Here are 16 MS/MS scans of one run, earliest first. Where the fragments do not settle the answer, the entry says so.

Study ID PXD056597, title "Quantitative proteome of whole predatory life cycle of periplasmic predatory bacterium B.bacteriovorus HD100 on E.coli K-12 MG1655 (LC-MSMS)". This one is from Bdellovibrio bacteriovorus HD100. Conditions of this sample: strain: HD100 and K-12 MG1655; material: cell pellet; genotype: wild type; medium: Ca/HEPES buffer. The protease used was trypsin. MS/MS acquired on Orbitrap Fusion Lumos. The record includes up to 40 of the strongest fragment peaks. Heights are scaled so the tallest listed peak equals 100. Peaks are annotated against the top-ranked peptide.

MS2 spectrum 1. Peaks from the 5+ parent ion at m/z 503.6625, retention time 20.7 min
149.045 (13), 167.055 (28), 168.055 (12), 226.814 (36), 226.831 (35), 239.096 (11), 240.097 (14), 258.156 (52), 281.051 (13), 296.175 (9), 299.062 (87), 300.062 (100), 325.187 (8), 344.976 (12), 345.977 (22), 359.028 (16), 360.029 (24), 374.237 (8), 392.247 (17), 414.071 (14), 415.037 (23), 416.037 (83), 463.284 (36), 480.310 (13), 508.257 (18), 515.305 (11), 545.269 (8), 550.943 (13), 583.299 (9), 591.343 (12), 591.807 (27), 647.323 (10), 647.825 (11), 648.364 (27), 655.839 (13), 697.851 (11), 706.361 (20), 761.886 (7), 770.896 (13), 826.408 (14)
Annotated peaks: 515.305: y_4; 258.156: y_4++; 591.807: y_11++; 655.839: y_12++; 706.361: y_13++; 392.247: b_1; 463.284: b_2; 591.343: b_3; 648.364: b_4; 583.299: y_11-NH3++; 647.323: y_12-NH3++; 697.851: y_13-NH3++; 647.825: y_12-NH3++ isotope
Hits:
1. [+304.2071]-SAQGAGAQQTQGGGQRPDSRPR: probable
Mods: a TMTpro tag on the N-terminus; From protein: ATP-dependent RNA helicase (rhlB, Q6MHS8); Position in protein: 463-484; Order taken from the database: A5-Q9, G12-D18, S19-R22

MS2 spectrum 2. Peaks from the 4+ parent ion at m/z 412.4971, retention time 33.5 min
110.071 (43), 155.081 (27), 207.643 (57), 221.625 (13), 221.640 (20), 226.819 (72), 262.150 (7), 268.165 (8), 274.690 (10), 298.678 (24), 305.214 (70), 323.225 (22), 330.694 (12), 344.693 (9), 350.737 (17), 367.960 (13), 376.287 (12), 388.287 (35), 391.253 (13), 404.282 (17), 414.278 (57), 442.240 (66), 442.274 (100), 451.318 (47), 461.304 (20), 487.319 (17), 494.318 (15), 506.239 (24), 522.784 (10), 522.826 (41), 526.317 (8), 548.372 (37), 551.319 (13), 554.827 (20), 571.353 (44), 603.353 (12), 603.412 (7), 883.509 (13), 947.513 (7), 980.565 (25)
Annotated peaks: 262.150: y_2; 506.239: y_4; 526.317: y_6++; 554.827: y_7++; 603.353: y_8++; 442.274: b_1; 221.640: b_1++; 298.678: b_3++; 442.240: y_4-CH4SO; 494.318: y_6-CH4SO++; 522.826: y_7-CH4SO++; 571.353: y_8-CH4SO++; 414.278: a_1; 268.165: int. PGL; 603.412: int. GLK[+304.2071]; 110.071: immonium H; 305.214: tag ion
Hits:
1. [+304.2071]-HPGLK[+304.2071]PM[+15.9949]SR: secure
Mods: a TMTpro tag on the N-terminus, a TMTpro tag on K5 and oxidation on M7; From protein: protein-glutamate O-methyltransferase (cheR, Q6MHS2); Position in protein: 275-283; Order taken from the database: L4-K5, P6-M7, S8-R9

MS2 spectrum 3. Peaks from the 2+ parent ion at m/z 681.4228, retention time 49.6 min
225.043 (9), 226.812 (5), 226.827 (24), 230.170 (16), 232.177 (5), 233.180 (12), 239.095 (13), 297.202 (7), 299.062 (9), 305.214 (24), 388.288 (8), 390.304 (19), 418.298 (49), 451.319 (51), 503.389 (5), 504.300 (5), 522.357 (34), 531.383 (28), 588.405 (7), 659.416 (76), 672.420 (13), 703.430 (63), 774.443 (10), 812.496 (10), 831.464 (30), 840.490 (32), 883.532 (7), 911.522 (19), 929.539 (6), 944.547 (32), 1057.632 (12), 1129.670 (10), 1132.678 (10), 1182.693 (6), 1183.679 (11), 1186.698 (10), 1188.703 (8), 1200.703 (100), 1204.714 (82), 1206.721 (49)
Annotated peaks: 451.319: y_1; 522.357: y_2; 659.416: y_3; 774.443: y_4; 831.464: y_5; 944.547: y_6; 418.298: b_1; 531.383: b_2; 588.405: b_3; 703.430: b_4; 840.490: b_5; 911.522: b_6; 390.304: a_1; 503.389: a_2; 812.496: a_5; 883.532: a_6; 672.420: parent-H2O++; 305.214: tag ion
Hits:
1. [+304.2071]-LLGDHAK[+304.2071]: secure
Mods: a TMTpro tag on the N-terminus and a TMTpro tag on K7; From protein: 3-oxoacyl-[acyl-carrier-protein] synthase 2 (fabF, Q6MLJ9); Position in protein: 331-337; Order taken from the database: none

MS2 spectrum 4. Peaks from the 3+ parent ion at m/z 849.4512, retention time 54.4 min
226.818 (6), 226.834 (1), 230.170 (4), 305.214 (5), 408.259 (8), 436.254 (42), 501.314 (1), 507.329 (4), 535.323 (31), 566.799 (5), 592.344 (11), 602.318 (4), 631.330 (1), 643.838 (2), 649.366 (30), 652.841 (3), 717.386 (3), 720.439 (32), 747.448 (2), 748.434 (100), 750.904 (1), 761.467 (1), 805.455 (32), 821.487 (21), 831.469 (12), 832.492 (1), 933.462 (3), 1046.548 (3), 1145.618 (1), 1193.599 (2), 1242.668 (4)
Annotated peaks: 501.314: y_5; 717.386: y_7; 933.462: y_9; 1046.548: y_10; 1145.618: y_11; 1242.668: y_12; 566.799: b_8++; 602.318: b_9++; 652.841: b_10++; 750.904: b_12++; 643.838: b_10-H2O++; 305.214: tag ion
Hits:
1. [+304.2071]-RSPASEAEATPVITDSEGVAVR: probable
Mods: a TMTpro tag on the N-terminus; From protein: Outer membrane protein beta-barrel domain-containing protein (Bd0101, Q6MRH9); Position in protein: 42-63; Order taken from the database: R1-E8, T14-D15, S16-E17, G18-R22

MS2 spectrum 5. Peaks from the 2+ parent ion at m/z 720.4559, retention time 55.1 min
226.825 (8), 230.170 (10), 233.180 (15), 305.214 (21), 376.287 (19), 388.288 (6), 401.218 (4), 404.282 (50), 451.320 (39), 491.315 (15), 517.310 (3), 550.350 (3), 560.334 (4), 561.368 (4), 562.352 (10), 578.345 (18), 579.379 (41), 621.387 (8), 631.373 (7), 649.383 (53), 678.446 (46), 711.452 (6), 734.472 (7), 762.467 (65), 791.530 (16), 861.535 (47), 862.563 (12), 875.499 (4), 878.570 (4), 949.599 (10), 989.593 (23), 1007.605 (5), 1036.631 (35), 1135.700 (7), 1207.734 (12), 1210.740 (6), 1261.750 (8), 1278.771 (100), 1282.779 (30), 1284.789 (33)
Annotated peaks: 451.320: y_1; 579.379: y_2; 678.446: y_3; 791.530: y_4; 862.563: y_5; 949.599: y_6; 1036.631: y_7; 404.282: b_1; 491.315: b_2; 578.345: b_3; 649.383: b_4; 762.467: b_5; 861.535: b_6; 989.593: b_7; 561.368: y_2-H2O; 562.352: y_2-NH3; 560.334: b_3-H2O; 631.373: b_4-H2O; 376.287: a_1; 550.350: a_3; 621.387: a_4; 734.472: a_5; 711.452: parent-H2O++; 305.214: tag ion
Hits:
1. [+304.2071]-VSSAIVQK[+304.2071]: secure
Mods: a TMTpro tag on the N-terminus and a TMTpro tag on K8; From protein: A rare lipoprotein A (rlpA, Q6MI39); Position in protein: 264-271; Order taken from the database: none

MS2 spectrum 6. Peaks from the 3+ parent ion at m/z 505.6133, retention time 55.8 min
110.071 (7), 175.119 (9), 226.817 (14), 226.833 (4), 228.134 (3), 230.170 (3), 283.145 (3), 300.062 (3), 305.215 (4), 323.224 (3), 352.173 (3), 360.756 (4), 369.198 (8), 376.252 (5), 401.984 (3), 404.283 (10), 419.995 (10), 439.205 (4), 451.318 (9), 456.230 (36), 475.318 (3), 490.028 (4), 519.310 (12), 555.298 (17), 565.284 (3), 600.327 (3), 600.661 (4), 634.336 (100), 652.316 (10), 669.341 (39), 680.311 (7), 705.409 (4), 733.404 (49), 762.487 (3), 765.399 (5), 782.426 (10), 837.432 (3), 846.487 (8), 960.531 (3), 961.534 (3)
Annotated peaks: 175.119: y_1; 369.198: y_3; 456.230: y_4; 555.298: y_5; 669.341: y_6; 782.426: y_7; 404.283: b_1; 519.310: b_2; 634.336: b_3; 733.404: b_4; 846.487: b_5; 960.531: b_6; 352.173: y_3-NH3; 439.205: y_4-NH3; 652.316: y_6-NH3; 765.399: y_7-NH3; 705.409: a_4; 228.134: int. IN; 110.071: immonium H; 305.215: tag ion; 961.534: b_6 isotope
Hits:
1. [+304.2071]-VDDVINVSGHR: uncertain
2. [+304.2071]-VDDVLNVSGHR: uncertain
These differ only by I and L, which have the same mass.

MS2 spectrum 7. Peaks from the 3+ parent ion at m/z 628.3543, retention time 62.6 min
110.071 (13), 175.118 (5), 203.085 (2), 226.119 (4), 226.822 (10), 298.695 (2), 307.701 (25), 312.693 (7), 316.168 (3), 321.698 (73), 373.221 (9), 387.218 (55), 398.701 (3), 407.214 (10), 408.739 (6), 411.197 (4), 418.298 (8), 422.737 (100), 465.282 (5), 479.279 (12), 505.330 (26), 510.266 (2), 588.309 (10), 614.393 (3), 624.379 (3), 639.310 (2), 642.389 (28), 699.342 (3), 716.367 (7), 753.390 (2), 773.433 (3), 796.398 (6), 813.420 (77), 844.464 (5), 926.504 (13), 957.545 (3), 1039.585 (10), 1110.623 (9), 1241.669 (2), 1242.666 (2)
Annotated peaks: 175.118: y_1; 588.309: y_5; 716.367: y_6; 813.420: y_7; 407.214: y_7++; 926.504: y_8; 1039.585: y_9; 1110.623: y_10; 1241.669: y_11; 418.298: b_1; 505.330: b_2; 642.389: b_3; 321.698: b_3++; 773.433: b_4; 387.218: b_4++; 844.464: b_5; 422.737: b_5++; 957.545: b_6; 479.279: b_6++; 699.342: y_6-NH3; 796.398: y_7-NH3; 398.701: y_7-NH3++; 624.379: b_3-H2O; 312.693: b_3-H2O++; 614.393: a_3; 203.085: int. MA; 226.119: int. PQ; 316.168: int. MAL; 411.197: int. PQGQ; 510.266: int. PQGQV; 639.310: int. PQGQVE; 110.071: immonium H; 1242.666: y_11 isotope
Hits:
1. [+304.2071]-ISHMALLPQGQVER: secure
Mods: a TMTpro tag on the N-terminus; From protein: Succinate dehydrogenase subunit B (sdhB, Q6MRP9); Position in protein: 187-200; Order taken from the database: G10-E13

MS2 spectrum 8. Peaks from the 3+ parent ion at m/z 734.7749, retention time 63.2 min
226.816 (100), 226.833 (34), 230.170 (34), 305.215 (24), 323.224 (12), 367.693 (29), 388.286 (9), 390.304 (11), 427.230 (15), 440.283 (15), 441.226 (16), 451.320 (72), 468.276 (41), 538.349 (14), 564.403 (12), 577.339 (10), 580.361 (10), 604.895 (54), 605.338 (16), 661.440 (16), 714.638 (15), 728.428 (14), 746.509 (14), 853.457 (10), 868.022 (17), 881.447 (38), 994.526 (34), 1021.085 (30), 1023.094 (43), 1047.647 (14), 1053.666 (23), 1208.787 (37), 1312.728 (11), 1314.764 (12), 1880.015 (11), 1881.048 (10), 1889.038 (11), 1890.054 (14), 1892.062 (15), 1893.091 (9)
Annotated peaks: 451.320: y_1; 1208.787: y_5; 604.895: y_5++; 661.440: y_6++; 868.022: y_9++; 468.276: b_1; 605.338: b_2; 367.693: b_3++; 881.447: b_4; 441.226: b_4++; 994.526: b_5; 440.283: a_1; 577.339: a_2; 853.457: a_4; 305.215: tag ion
Hits:
1. [+304.2071]-YHEFLPEVK[+304.2071]K[+304.2071]: secure
Mods: a TMTpro tag on the N-terminus, a TMTpro tag on K9 and a TMTpro tag on K10; From protein: Putative polyketide cyclase (Bd1923, Q6MLT2); Position in protein: 27-36; Order taken from the database: P6-K9

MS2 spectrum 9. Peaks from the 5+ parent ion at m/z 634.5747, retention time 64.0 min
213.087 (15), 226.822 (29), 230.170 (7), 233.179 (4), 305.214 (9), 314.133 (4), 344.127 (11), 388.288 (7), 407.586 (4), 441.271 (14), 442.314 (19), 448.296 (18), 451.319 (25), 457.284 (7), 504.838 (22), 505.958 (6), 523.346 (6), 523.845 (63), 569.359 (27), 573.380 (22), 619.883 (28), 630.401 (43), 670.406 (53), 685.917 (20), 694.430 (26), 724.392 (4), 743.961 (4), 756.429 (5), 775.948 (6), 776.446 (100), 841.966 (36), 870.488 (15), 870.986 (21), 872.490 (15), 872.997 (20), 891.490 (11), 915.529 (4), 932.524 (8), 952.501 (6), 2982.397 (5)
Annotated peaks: 451.319: y_1; 442.314: y_2++; 523.845: y_3++; 573.380: y_4++; 630.401: y_5++; 694.430: y_6++; 743.961: y_7++; 915.529: y_10++; 448.296: b_3++; 504.838: b_4++; 569.359: b_5++; 619.883: b_6++; 670.406: b_7++; 776.446: b_9++; 841.966: b_10++; 685.917: y_6-NH3++; 213.087: int. PD; 314.133: int. TPD; 344.127: int. PDM; 305.214: tag ion
Hits:
1. [+304.2071]-ASK[+304.2071]IETTPDMVQNVYK[+304.2071]K[+304.2071]: secure
Mods: a TMTpro tag on the N-terminus, a TMTpro tag on K3, a TMTpro tag on K16 and a TMTpro tag on K17; From protein: Aconitate hydratase A (leuC, Q6MJJ3); Position in protein: 2-18; Order taken from the database: A1-K3, P8-D9

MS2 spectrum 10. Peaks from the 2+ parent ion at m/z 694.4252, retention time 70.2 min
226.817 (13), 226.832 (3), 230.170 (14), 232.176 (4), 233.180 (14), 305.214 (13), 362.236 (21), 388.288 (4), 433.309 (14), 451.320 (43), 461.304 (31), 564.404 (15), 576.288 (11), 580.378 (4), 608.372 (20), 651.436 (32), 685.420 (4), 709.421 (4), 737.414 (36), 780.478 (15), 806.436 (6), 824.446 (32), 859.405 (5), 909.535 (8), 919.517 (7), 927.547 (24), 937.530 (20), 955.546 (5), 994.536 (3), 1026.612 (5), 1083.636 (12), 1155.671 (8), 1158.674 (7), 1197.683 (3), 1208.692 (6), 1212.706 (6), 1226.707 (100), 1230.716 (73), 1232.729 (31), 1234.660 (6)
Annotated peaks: 451.320: y_1; 564.404: y_2; 651.436: y_3; 780.478: y_4; 927.547: y_5; 1026.612: y_6; 362.236: b_1; 461.304: b_2; 608.372: b_3; 737.414: b_4; 824.446: b_5; 937.530: b_6; 909.535: y_5-H2O; 806.436: b_5-H2O; 919.517: b_6-H2O; 433.309: a_2; 580.378: a_3; 709.421: a_4; 685.420: parent-H2O++; 305.214: tag ion
Hits:
1. [+304.2071]-GVFESLK[+304.2071]: secure
Mods: a TMTpro tag on the N-terminus and a TMTpro tag on K7; From protein: Gliding-motility protein MglA (MglA, Q6MH29); Position in protein: 175-181; Order taken from the database: none

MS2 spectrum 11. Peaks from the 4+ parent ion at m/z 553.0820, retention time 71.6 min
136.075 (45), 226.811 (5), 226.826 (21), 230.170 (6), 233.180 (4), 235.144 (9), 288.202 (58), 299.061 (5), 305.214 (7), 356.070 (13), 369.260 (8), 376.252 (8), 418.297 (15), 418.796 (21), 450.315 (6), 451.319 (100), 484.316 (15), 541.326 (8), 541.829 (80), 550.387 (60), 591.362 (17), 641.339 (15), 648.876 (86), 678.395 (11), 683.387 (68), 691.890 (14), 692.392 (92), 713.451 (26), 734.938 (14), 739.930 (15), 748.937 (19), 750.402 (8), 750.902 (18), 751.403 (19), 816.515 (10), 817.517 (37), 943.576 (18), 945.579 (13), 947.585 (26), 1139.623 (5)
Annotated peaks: 451.319: y_1; 550.387: y_2; 713.451: y_3; 369.260: b_1++; 418.796: b_2++; 484.316: b_3++; 541.829: b_4++; 591.362: b_5++; 648.876: b_6++; 692.392: b_7++; 748.937: b_8++; 683.387: b_7-H2O++; 739.930: b_8-H2O++; 136.075: immonium Y; 305.214: tag ion
Hits:
1. [+304.2071]-K[+304.2071]VMDVDSLYVK[+304.2071]: secure
Mods: a TMTpro tag on the N-terminus, a TMTpro tag on K1 and a TMTpro tag on K11; From protein: Large ribosomal subunit protein uL22 (rplV, Q6MJ19); Position in protein: 62-72; Order taken from the database: none

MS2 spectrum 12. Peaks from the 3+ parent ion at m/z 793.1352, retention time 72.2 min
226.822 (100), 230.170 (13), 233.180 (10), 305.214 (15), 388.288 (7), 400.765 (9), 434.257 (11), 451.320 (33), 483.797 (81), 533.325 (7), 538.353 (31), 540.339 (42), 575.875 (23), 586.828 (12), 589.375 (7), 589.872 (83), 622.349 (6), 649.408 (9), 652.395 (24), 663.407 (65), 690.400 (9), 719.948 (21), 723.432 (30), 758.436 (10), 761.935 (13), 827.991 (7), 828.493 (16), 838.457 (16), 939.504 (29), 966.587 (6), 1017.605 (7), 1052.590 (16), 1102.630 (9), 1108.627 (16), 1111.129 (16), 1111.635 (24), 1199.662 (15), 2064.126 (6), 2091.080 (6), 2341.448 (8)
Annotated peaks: 451.320: y_1; 538.353: y_2; 652.395: y_3; 723.432: y_4; 838.457: y_5; 939.504: y_6; 1052.590: y_7; 1199.662: y_8; 966.587: b_3; 483.797: b_3++; 540.339: b_4++; 589.872: b_5++; 663.407: b_6++; 719.948: b_7++; 827.991: b_9++; 305.214: tag ion
Hits:
1. [+304.2071]-K[+304.2071]NDLVFLTDANSK[+304.2071]: secure
Mods: a TMTpro tag on the N-terminus, a TMTpro tag on K1 and a TMTpro tag on K13; From protein: Putative sigma factor regulation protein (Bd3013, Q6MIY1); Position in protein: 478-490; Order taken from the database: K1-D3

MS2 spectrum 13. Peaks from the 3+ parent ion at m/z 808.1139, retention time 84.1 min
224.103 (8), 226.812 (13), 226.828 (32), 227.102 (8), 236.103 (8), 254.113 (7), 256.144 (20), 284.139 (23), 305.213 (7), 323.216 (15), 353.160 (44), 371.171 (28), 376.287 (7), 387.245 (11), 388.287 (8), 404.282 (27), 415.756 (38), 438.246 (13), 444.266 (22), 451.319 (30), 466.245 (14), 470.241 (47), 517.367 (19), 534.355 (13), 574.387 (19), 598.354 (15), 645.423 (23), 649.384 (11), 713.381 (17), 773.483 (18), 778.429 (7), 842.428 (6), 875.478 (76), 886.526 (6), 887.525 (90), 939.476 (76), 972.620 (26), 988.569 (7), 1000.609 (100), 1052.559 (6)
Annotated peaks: 451.319: y_1; 598.354: y_2; 713.381: y_3; 842.428: y_4; 939.476: y_5; 470.241: y_5++; 1052.559: y_6; 404.282: b_1; 517.367: b_2; 574.387: b_3; 645.423: b_4; 773.483: b_5; 887.525: b_7; 1000.609: b_8; 534.355: y_2-CH4SO; 649.384: y_3-CH4SO; 778.429: y_4-CH4SO; 875.478: y_5-CH4SO; 438.246: y_5-CH4SO++; 376.287: a_1; 972.620: a_8; 227.102: int. PE; 256.144: int. PW-CO; 284.139: int. PW; 353.160: int. PWS-H2O; 371.171: int. PWS; 305.213: tag ion
Hits:
1. [+304.2071]-VIGAQGGLPWSLPEDM[+15.9949]K[+304.2071]: secure
Mods: a TMTpro tag on the N-terminus, oxidation on M16 and a TMTpro tag on K17; From protein: Dihydrofolate reductase (folA, Q6MID1); Position in protein: 14-30; Order taken from the database: P9-S11

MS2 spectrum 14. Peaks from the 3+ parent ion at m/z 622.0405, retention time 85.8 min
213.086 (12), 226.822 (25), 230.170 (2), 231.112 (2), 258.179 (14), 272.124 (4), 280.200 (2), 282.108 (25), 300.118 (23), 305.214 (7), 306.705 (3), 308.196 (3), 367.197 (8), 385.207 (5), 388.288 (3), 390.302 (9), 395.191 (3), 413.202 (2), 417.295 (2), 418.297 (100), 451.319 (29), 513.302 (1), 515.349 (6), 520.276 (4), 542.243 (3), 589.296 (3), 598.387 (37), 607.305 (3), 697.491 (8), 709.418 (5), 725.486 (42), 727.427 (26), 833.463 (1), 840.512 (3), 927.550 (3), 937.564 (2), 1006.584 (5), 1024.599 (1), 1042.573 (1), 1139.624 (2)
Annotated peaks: 451.319: y_1; 598.387: y_2; 727.427: y_3; 840.512: y_4; 927.550: y_5; 1042.573: y_6; 1139.624: y_7; 418.297: b_1; 515.349: b_2; 725.486: b_4; 937.564: b_6; 1024.599: b_7; 709.418: y_3-H2O; 1006.584: b_7-H2O; 390.302: a_1; 697.491: a_4; 213.086: int. PD; 282.108: int. PDS-H2O; 300.118: int. PDS; 308.196: int. PPL; 413.202: int. LPDS; 520.276: int. PPLPD; 542.243: int. PDSIE; 607.305: int. PPLPDS; 305.214: tag ion
Hits:
1. [+304.2071]-LPPLPDSIEFK[+304.2071]: secure
Mods: a TMTpro tag on the N-terminus and a TMTpro tag on K11; From protein: Putative pilus assembly transmembrane protein (PilQ, Q6MRH2); Position in protein: 60-70; Order taken from the database: P3-L4

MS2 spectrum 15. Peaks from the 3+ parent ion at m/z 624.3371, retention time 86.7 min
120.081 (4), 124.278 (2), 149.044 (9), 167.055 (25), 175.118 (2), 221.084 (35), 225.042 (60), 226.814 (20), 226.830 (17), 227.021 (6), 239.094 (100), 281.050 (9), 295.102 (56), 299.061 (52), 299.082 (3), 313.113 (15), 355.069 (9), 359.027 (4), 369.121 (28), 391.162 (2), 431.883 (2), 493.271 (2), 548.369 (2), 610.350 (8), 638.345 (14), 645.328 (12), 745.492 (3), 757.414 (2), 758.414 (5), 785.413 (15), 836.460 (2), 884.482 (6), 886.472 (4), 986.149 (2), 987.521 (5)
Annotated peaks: 175.118: y_1; 645.328: y_6; 758.414: y_7; 886.472: y_8; 987.521: y_9; 638.345: b_3; 785.413: b_4; 884.482: b_5; 610.350: a_3; 757.414: a_4; 120.081: immonium F
Hits:
1. [+304.2071]-FGEFVTQLGNAVER: probable
Mods: a TMTpro tag on the N-terminus; From protein: Uncharacterized protein (Bd1177, Q6MNR1); Position in protein: 42-55; Order taken from the database: F1-E3, G9-E13

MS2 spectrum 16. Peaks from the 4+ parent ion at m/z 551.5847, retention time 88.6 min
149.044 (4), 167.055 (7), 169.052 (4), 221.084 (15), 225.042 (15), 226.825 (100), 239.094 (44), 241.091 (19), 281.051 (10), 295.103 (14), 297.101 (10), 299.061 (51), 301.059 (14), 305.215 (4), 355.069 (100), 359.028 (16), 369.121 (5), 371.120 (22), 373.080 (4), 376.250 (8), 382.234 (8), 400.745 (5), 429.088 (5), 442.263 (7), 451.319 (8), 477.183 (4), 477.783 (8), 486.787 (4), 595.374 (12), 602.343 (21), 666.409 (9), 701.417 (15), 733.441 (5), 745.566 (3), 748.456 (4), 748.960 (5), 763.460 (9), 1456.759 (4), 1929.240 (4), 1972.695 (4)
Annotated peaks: 451.319: y_1; 595.374: y_3; 666.409: y_4; 763.460: y_5; 382.234: y_5++; 376.250: b_1; 602.343: b_3; 701.417: b_4; 305.215: tag ion
Hits:
1. [+304.2071]-APEVVTALIEIPAGSK[+304.2071]: probable
Mods: a TMTpro tag on the N-terminus and a TMTpro tag on K16; From protein: Inorganic pyrophosphatase (ppa, A0A1Z3NBQ6); Position in protein: 13-28; Order taken from the database: P2-E3, V5-I11, G14-S15